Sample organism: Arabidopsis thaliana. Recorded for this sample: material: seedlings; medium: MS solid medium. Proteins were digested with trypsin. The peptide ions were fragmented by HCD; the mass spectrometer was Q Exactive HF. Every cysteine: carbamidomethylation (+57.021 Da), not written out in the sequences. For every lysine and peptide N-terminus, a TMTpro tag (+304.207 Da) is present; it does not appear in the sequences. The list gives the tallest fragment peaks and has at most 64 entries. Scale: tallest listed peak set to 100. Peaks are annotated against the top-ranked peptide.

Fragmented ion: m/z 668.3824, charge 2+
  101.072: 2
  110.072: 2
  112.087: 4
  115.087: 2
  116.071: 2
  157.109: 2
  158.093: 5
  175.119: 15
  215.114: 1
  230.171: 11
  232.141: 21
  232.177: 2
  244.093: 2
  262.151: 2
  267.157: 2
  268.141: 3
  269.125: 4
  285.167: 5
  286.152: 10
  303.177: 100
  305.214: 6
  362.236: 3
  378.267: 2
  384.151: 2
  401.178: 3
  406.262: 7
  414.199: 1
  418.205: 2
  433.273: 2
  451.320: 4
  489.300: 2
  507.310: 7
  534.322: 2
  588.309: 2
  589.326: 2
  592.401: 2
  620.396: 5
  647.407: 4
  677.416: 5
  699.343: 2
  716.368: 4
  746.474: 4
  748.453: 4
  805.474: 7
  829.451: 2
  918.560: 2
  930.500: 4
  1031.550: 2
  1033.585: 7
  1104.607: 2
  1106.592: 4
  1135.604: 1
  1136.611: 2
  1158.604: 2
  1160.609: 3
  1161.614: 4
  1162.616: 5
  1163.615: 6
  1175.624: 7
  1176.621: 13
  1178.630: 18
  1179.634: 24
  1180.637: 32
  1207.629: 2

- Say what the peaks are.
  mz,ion
101.072,imm(Q)
112.087,imm(R-17)
157.109,y1-18
158.093,y1-17
175.119,y1
244.093,internal-DQ
285.167,y2-18
286.152,y2-17
303.177,y2
305.214,tag ion
378.267,a1
401.178,y3-17
406.262,b1
414.199,internal-GLDQ
418.205,y3
489.300,b2-18
507.310,b2
588.309,y5
592.401,a3
620.396,b3
677.416,b4
699.343,y7-17
716.368,y7
748.453,b5
805.474,b6
829.451,y8
918.560,b7
930.500,y9
1033.585,b8

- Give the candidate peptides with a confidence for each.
  TTIGAGLDQR (very high)

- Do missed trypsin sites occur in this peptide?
  The peptide contains none.